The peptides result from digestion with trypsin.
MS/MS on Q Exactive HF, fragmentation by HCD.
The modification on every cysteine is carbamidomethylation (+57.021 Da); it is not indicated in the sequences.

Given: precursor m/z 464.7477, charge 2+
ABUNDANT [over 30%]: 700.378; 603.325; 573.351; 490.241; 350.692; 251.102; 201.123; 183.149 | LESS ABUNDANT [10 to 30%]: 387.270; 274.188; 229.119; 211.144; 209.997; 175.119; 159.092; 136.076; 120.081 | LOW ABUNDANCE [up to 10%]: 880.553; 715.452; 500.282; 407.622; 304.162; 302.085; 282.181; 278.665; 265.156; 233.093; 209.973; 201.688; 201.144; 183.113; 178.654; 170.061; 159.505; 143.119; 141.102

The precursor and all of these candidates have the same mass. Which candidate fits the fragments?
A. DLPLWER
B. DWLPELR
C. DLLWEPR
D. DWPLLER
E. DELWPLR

Chosen: A (DLPLWER). Matched b and y ion counts: 7 for A, 1 for B, 4 for C, 2 for D and 1 for E.

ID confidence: high
Matched peaks: 159.09 -> imm(W), 175.12 -> y1, 183.15 -> LP-CO internal, 201.12 -> a2, 211.14 -> LP internal, 229.12 -> b2, 304.16 -> y2, 350.69 -> y5²⁺, 490.24 -> y3, 603.33 -> y4, 700.38 -> y5